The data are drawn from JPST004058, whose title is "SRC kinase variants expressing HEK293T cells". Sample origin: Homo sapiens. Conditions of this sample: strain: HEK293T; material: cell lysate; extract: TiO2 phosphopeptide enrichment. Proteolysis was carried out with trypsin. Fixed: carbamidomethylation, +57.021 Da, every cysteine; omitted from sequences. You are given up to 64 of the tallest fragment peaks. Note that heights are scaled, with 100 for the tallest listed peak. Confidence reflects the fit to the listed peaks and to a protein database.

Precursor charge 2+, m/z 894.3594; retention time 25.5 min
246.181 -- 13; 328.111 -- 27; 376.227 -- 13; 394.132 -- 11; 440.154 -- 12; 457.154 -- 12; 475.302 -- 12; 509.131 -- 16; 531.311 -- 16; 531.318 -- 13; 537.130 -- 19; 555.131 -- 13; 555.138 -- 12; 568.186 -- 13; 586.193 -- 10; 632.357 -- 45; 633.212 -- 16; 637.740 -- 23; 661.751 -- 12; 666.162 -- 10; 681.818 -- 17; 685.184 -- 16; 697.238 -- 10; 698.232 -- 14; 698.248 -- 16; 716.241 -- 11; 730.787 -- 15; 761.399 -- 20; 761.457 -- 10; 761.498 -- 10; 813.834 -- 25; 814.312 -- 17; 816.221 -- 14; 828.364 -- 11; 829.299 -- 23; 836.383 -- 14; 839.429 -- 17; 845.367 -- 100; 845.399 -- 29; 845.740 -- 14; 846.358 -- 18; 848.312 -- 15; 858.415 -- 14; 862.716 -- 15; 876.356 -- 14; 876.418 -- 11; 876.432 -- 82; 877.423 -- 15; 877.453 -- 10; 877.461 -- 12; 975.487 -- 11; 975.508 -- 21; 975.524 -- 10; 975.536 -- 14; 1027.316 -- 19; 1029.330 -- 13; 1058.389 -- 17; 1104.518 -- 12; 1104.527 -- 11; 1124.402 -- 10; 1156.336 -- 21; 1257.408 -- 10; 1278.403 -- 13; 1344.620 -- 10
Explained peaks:
246.18	y2
531.31	y5
632.36	y6
761.40	y7
876.43	y8
975.51	y9
1104.53	y10
681.82	y12++
555.13	b4
1027.32	b8
1156.34	b9
1257.41	b10
858.42	y8-H2O
1344.62	y12-H2O
328.11	b3-H3PO4
457.15	b4-H3PO4
537.13	b4-H2O
586.19	b5-H3PO4
666.16	b5-H2O
814.31	b7-H3PO4
1058.39	b9-H3PO4
845.37	prec-H3PO4++
Likeliest peptide: ES(+79.97)EEEEVDETGVEVK (confidence 0.99)
Error: +0.5 ppm; Explained intensity: 47%; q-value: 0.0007; Precursor neutral mass: 1786.704 Da; Cleavage: one end was not made by the enzyme